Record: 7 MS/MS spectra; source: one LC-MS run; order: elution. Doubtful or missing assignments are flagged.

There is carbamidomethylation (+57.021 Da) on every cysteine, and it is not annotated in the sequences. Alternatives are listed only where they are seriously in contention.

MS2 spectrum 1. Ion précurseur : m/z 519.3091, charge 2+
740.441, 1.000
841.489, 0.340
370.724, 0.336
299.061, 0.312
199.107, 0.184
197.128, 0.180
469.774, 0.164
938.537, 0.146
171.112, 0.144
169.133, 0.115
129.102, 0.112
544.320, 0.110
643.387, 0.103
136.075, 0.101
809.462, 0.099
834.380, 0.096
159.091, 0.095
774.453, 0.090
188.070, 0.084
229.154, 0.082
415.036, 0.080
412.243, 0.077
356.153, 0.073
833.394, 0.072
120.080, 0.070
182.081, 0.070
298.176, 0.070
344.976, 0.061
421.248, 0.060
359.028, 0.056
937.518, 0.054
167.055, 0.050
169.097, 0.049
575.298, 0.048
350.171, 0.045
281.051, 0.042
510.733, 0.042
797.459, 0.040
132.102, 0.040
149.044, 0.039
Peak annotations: y1 (132.102), y5 (544.320), y6 (643.387), y7 (740.441), y7 2+ (370.724), y8 (841.489), y8 2+ (421.248), y9 (938.537), y9 2+ (469.774), b2 (197.128), b3 (298.176), y8-H2O 2+ (412.243), a2 (169.133), PT-CO internal (171.112), PT internal (199.107)
Top candidate: VPTPVQRGAL
Confidence in the match: 0.99
Protein: Phytanoyl-CoA dioxygenase domain-containing protein 1 (PHYHD1, Q5SRE7)

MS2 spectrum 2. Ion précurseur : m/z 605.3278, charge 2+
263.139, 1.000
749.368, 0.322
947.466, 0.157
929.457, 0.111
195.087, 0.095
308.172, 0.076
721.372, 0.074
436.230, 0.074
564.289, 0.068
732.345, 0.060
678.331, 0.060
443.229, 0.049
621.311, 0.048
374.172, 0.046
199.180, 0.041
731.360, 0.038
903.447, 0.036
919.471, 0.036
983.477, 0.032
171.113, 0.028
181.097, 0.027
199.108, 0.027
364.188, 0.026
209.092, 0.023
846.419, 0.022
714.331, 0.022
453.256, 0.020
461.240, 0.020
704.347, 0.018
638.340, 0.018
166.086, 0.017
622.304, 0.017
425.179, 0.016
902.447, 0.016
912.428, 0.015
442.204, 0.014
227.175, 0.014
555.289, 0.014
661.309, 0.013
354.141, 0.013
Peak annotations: y1 (166.086), y6 (638.340), y10 (983.477), b2 (227.175), a2 (199.180)
Top candidate: IIGNSSVGKTSF
Confidence in the match: 0.45
Close rivals: LIGNSSVGKTSF (0.45)
Likely also present: GHLQQGGAPTPF/2 at m/z 605.30, with b2 (195.087), y2 (263.139), b3 (308.172), y3 (364.188), b4 (436.230), y4 (461.240), b5 (564.289), b6 (621.311), b7 (678.331), b8 (749.368), b9 (846.419), b10 (947.466)

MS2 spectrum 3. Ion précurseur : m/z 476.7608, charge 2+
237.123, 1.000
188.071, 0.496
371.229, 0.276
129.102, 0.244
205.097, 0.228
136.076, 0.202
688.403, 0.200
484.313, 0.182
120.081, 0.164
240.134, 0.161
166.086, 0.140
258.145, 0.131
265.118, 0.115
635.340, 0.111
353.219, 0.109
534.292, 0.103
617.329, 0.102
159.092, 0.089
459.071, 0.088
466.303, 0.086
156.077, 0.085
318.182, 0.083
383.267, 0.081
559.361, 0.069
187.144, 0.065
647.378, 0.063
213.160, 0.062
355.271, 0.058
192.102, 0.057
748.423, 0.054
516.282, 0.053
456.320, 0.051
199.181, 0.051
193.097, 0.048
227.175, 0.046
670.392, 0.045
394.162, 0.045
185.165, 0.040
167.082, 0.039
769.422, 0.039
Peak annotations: y1 (205.097), y2 (318.182), y4 (559.361), y5 (688.403), b2 (265.118), b3 (394.162), b5 (635.340), b6 (748.423), y5-H2O (670.392), b5-H2O (617.329), a2 (237.123), LL-CO internal (199.181), LL internal (227.175), EK-H2O internal (240.134), EK internal (258.145), EKL-H2O internal (353.219), KLL internal (355.271), EKL internal (371.229), EKLL internal (484.313), YEKL internal (534.292), Imm-Y (136.076), Imm-W (159.092)
Top candidate: TYEKLLW
Confidence in the match: 0.99
Protein: Catenin beta-1 (CTNNB1, P35222)

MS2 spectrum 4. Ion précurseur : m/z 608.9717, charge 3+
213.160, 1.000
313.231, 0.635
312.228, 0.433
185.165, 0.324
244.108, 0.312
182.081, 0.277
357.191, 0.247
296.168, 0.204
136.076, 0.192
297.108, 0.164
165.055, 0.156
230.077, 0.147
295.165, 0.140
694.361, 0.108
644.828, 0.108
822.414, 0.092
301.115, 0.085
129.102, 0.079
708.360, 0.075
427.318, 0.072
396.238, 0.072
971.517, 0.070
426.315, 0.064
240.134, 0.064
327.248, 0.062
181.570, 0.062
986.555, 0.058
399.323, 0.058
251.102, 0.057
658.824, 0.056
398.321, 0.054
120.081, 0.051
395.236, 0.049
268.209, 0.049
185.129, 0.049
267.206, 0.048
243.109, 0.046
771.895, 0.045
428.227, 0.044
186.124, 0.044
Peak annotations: y1 (182.081), y2 (297.108), b2 (230.077), b3 (301.115), b12 2+ (658.824), b13 2+ (708.360), b15 2+ (822.414), Imm-F (120.081), Imm-Y (136.076)
Top candidate: DNAETKKEFGPVVIDY
Confidence in the match: 0.90
Protein: Cytoplasmic dynein 1 heavy chain 1 (DYNC1H1, Q14204)

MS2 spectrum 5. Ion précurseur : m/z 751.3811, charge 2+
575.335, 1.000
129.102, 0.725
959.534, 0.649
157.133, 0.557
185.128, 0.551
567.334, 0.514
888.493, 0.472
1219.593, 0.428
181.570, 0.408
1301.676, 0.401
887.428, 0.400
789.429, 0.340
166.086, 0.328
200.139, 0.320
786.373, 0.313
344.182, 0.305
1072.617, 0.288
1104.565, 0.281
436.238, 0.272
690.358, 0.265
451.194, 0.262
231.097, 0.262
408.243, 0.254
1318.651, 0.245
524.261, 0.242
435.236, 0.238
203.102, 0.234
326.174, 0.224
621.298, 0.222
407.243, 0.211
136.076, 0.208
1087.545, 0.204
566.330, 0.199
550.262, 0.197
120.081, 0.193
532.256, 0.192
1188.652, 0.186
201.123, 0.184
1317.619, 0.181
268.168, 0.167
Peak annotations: y1 (166.086), y7 (786.373), y8 (887.428), y10 (1087.545), y12 (1317.619), b2 (185.128), b3-H2O (268.168), b10-H2O 2+ (524.261), b13-H2O (1318.651), a2 (157.133), LTE internal (344.182), TPDH internal (451.194), PDHTV internal (550.262), PDHTVA internal (621.298), Imm-F (120.081)
Top candidate: ALTESLTPDHTVAF
Confidence in the match: 0.90
Protein: Arpin (ARPIN, Q7Z6K5)

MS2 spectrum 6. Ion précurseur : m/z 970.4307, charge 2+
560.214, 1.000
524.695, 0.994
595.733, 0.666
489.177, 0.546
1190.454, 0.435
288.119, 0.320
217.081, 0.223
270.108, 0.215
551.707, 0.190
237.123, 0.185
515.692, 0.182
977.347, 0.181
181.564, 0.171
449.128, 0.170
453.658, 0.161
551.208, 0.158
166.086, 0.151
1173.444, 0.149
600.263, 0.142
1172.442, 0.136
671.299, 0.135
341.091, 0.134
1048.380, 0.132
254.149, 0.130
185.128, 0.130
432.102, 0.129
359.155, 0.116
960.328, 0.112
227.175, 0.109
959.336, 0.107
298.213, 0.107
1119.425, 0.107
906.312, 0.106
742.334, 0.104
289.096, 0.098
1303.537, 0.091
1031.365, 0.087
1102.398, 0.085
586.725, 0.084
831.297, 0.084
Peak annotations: y1 (166.086), y2 (237.123), b2 (289.096), b3 (449.128), b8 (906.312), b9 (977.347), b10 (1048.380), b11 (1119.425), b12 (1190.454), b13 (1303.537), b3-NH3 (432.102), b9-H2O (959.336), b9-NH3 (960.328), b10-NH3 (1031.365), b11-NH3 (1102.398), b12-H2O (1172.442), b12-NH3 (1173.444), ASE-H2O internal (270.108), ASE internal (288.119), AIL internal (298.213), ASEA internal (359.155)
Top candidate: QCCPTSDGAAAAILASEAF
Confidence in the match: 0.99
Protein: Sterol carrier protein 2 (SCP2, P22307)

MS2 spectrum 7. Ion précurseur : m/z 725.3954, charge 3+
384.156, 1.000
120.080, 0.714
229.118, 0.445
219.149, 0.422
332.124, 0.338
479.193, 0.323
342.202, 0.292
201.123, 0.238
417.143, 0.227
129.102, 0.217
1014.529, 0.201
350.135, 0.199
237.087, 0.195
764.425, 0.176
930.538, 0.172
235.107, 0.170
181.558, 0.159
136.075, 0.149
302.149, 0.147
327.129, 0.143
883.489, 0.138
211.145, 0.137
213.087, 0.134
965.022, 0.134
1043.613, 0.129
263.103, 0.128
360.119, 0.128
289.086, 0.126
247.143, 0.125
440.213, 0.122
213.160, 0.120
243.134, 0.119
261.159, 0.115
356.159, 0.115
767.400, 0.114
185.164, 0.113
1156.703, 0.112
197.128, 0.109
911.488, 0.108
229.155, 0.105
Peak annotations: y9 (930.538), y10 (1043.613), y11 (1156.703), b2 (247.143), a2 (219.149), DLL internal (342.202), Imm-F (120.080)
Top candidate: FVGDEDLLEIIGNSKNVAKL
Confidence in the match: 0.60

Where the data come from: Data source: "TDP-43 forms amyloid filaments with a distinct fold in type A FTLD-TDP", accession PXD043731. The sample was prepared from Homo sapiens. Proteins were subjected to digestion with chymotrypsin. Instrument: Orbitrap Eclipse (fragmentation by HCD).